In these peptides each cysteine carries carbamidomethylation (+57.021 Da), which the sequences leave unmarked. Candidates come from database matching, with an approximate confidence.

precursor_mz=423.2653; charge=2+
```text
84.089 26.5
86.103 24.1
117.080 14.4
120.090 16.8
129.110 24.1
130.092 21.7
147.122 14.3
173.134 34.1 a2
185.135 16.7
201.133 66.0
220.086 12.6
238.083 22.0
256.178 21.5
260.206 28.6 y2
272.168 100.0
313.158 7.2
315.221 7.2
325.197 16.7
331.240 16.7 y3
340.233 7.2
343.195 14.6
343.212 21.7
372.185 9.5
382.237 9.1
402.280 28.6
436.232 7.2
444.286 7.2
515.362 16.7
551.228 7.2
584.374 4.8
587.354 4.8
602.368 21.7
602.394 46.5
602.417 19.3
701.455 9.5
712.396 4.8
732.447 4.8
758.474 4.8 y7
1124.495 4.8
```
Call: SISNLALK
ID confidence: 85%
Molecular formula: C37H68N10O12
Calculated mass: 844.5018 Da
Bond coverage: 3 of 7
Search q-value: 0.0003
Protein match: Urease subunit C (glmM, Q6U2B3)
Position in protein: 19-26
Residues whose order the peaks leave open: I2-L5, L7-K8

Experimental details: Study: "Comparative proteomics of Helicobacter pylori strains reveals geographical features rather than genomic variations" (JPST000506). The sample: organism: Helicobacter pylori. Proteolysis was carried out with trypsin.